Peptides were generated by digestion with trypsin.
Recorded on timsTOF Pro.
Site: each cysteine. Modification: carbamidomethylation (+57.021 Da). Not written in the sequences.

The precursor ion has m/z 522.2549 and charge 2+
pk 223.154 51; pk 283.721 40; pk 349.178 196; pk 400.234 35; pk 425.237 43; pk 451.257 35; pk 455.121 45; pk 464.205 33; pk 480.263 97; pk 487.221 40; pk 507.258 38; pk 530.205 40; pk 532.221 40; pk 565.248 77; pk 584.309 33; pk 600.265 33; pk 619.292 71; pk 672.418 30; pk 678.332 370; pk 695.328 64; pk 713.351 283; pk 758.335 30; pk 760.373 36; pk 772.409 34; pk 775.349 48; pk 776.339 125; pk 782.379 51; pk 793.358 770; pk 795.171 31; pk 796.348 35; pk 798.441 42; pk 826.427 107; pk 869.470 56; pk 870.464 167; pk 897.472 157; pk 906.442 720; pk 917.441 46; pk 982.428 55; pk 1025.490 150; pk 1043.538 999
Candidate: HLDCNRTK, confident, 98%
Modifications: only the fixed ones | Formula: C41H70N16O14S | Monoisotopic mass: 1042.4978 Da | Precursor error: -2.5 ppm | Bond coverage: 4 of 7 | Measured neutral mass: 1042.495 Da
Peak identities: 223.154 -> a2+, 678.332 -> y5+, 775.349 -> y6-H2O+, 776.339 -> y6-NH3+, 793.358 -> y6+, 796.348 -> b6+, 906.442 -> y7+